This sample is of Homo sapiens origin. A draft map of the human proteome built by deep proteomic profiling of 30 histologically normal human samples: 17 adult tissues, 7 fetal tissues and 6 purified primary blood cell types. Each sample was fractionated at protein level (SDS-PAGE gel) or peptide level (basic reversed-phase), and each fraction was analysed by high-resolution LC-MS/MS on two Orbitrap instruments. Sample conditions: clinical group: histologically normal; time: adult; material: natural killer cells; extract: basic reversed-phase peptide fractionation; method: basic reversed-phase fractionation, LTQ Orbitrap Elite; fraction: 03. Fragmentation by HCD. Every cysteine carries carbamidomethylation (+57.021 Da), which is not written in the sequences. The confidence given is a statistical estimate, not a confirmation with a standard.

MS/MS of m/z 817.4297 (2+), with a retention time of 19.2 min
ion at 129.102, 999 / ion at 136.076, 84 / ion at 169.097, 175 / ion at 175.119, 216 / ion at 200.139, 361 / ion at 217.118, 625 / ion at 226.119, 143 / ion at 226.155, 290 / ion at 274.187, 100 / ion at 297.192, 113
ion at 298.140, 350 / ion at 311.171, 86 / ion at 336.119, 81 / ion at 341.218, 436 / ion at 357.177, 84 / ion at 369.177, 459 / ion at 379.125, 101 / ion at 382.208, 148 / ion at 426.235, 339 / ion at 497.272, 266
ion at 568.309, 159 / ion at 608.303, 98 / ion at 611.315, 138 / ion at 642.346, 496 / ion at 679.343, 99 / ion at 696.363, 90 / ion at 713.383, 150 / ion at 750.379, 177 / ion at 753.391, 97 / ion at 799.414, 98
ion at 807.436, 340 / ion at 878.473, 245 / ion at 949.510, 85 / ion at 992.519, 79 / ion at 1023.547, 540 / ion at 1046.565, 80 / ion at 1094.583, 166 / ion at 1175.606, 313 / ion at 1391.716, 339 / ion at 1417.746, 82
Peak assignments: 217.118 (y2 +PT) | 642.346 (y6) | 713.383 (y7 +A) | 1023.547 (y11) | 1094.583 (y12 +A) | 1391.716 (y15 +PAE) | 696.363 (y15^2) | 611.315 (b6) | 992.519 (b11) | 1417.746 (b15) | 226.119 (b2-17) | 297.192 (KPA internal) | 298.140 (PAE internal) | 311.171 (APAA internal) | 369.177 (PAEA internal) | 382.208 (PAAAA internal) | 426.235 (KPAE internal)
Best match: (+43.01)-AKPAEAPAAAAPKAEPT (90%)
Modified residues: carbamylation on the N-terminus
Molecular formula: C71H116N20O24
Monoisotopic mass: 1632.8471 Da
Matched intensity: 47%
Backbone bonds with an ion: 6 of 16
Protein: Dihydrolipoyllysine-residue succinyltransferase component of 2-oxoglutarate dehydrogenase complex, mitochondrial (DLST, P36957)
Location: 153-169
Measured neutral mass: 1632.845 Da
Residues whose order the peaks leave open: A1-K2, P3-E5, P7-A10, P12-E15, P16-T17